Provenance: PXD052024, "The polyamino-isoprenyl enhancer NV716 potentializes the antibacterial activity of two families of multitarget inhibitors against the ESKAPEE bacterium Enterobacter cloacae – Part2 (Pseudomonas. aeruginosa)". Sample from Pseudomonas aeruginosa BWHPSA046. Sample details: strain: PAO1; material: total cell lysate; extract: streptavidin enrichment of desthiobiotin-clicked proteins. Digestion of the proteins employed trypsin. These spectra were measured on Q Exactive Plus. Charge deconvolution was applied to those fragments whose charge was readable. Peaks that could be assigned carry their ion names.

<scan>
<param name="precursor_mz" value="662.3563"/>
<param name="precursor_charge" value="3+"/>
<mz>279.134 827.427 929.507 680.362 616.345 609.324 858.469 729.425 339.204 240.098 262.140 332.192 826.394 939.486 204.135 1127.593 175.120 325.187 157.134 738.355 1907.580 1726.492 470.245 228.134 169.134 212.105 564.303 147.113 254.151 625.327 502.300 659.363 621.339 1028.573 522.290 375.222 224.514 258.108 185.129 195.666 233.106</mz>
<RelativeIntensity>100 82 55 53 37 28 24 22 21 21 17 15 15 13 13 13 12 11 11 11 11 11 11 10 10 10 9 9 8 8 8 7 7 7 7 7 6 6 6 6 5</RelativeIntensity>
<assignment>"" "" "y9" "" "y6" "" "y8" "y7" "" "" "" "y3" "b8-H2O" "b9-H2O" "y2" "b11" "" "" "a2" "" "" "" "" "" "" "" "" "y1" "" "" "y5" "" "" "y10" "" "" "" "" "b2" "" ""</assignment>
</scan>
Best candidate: ALTEQEATIVAELNAVQGK - 99%
Mods: none
Elemental formula: C85H145N23O31
Calculated monoisotopic mass: 1984.0477 Da
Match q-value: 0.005
Order not shown by the fragments: A1-L2, T3-I9, A15-V16